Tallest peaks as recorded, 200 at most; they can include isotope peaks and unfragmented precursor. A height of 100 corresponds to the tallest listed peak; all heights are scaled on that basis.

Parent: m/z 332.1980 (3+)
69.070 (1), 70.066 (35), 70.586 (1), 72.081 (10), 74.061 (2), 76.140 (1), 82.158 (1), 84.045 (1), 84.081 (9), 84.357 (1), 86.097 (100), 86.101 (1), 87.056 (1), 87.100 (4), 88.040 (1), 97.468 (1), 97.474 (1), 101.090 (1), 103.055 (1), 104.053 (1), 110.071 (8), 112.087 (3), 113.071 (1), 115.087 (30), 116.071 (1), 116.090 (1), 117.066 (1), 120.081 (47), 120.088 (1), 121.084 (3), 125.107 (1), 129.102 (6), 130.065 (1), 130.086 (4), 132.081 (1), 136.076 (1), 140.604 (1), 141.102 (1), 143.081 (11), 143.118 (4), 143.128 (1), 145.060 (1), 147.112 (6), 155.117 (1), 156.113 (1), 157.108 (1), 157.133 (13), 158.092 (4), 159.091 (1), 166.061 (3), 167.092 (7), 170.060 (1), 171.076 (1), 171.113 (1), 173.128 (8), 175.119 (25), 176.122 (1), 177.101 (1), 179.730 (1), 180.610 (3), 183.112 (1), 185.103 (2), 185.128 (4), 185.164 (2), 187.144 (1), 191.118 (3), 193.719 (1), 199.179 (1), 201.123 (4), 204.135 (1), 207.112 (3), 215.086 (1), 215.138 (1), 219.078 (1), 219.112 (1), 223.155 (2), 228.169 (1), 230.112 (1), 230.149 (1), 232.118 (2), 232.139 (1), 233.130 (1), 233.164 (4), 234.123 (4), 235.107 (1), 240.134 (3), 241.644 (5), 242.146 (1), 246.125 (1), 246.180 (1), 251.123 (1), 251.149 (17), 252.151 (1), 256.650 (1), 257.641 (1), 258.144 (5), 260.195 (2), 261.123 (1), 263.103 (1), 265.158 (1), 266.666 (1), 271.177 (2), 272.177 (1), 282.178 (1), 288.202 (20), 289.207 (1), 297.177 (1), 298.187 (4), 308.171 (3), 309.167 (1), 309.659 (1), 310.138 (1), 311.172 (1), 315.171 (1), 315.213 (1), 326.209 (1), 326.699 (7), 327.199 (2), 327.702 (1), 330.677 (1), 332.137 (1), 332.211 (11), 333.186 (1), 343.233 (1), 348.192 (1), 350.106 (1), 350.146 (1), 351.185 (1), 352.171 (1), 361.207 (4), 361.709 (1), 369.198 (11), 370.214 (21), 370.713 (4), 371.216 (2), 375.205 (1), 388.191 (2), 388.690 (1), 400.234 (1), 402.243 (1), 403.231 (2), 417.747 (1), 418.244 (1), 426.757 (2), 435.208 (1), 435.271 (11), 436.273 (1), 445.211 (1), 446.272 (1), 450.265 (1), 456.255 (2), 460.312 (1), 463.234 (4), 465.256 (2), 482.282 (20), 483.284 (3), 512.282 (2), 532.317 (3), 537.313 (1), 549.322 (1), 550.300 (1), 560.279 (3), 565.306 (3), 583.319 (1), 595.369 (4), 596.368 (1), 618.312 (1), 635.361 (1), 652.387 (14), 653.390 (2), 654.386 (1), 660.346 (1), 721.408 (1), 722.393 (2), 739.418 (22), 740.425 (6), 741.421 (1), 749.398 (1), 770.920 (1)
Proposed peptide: AALSGLLH(cam)R
Confidence: 90%
Other candidates: none close
Calculated monoisotopic mass: 993.5720 Da
Precursor mass error: +0.2 ppm
Matched intensity: 55%
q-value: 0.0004
Residues the ladder does not order: none
Matched peaks: 175.119 is y1; 369.198 is y2; 185.103 is y2 2+; 482.282 is y3; 241.644 is y3 2+; 595.369 is y4; 298.187 is y4 2+; 652.387 is y5; 326.699 is y5 2+; 739.418 is y6; 370.214 is y6 2+; 426.757 is y7 2+; 143.081 is b2; 157.108 is y1-H2O; 158.092 is y1-NH3; 351.185 is y2-H2O; 352.171 is y2-NH3; 465.256 is y3-NH3; 233.130 is y3-NH3 2+; 635.361 is y5-NH3; 721.408 is y6-H2O; 722.393 is y6-NH3; 361.207 is y6-H2O 2+; 417.747 is y7-H2O 2+; 418.244 is y7-NH3 2+; 115.087 is a2; 228.169 is a3; 117.066 is internal-SG-CO; 143.118 is internal-GL-CO; 145.060 is internal-SG; 157.133 is internal-AL-CO; 171.113 is internal-GL; 173.128 is internal-LS-CO; 183.112 is internal-LS-H2O; 185.128 is internal-AL; 201.123 is internal-LS; 240.134 is internal-LSG-H2O; 258.144 is internal-LSG; 308.171 is internal-LH(cam); 86.097 is immonium L/I; 110.071 is immonium H; 112.087 is immonium R-NH3; 87.100 is immonium L/I M+1; 116.090 is a2 M+1; 176.122 is y1 M+1; 242.146 is y3 2+ M+1; 327.199 is y5 2+ M+1; 327.702 is y5 2+ M+2; 361.709 is y6-H2O 2+ M+1; 370.713 is y6 2+ M+1; 371.216 is y6 2+ M+2; 483.284 is y3 M+1; 596.368 is y4 M+1; 653.390 is y5 M+1; 740.425 is y6 M+1

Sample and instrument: The sample comes from Mus musculus. Cleaved with trypsin. The spectra come from Q Exactive Plus, and fragmentation was by HCD.